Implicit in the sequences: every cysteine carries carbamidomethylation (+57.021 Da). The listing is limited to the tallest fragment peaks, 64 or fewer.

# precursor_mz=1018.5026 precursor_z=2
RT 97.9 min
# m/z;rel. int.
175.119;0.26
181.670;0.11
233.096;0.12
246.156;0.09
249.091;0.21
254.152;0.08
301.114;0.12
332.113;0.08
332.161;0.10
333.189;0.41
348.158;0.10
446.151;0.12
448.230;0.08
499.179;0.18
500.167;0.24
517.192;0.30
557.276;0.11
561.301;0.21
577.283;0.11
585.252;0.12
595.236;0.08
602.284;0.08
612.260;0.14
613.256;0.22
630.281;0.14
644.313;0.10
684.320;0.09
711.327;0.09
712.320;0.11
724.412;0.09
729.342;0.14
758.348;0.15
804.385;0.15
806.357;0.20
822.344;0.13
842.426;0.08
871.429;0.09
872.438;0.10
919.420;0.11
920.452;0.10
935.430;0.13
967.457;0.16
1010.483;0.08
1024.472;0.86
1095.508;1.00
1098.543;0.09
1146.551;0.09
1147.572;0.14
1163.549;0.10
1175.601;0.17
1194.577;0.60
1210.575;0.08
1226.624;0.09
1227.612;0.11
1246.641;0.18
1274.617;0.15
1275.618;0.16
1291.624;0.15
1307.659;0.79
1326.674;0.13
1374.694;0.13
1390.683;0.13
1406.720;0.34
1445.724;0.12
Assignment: SEDNALVLVAGYQDLDSAR - near certain
Modified residues: none
Elemental formula: C86H138N24O33
Calculated mass: 2034.9858 Da
Error: +2.4 ppm
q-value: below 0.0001
Protein: Probable arylsulfatase AtsB (Aryl-sulfate sulphohydrolase) (Sulfatase) (atsB, O65931)
Organism: Mycobacterium tuberculosis
Residues the ladder does not order: S1-D3, Q13-D14, L15-D16
Peaks accounted for:
y(1)+	175.119
y(2)+	246.156
y(3)+	333.189
y(5)+	561.301
y(7)+	804.385
y(8)+	967.457
y(9)+	1024.472
y(10)+	1095.508
y(11)+	1194.577
y(12)+	1307.659
y(13)+	1406.720
b(3)+	332.113
b(4)+	446.151
b(5)+	517.192
b(6)+	630.281
b(7)+	729.342
b(8)+	842.426
b(5)-H2O+	499.179
b(5)-NH3+	500.167
b(6)-H2O+	612.260
b(7)-H2O+	711.327
b(7)-NH3+	712.320
internal DNA	301.114

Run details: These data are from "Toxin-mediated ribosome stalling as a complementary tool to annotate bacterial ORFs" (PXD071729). Organism of origin: Mycobacterium tuberculosis H37Rv. Digestion of the proteins employed trypsin. Run on Orbitrap Eclipse.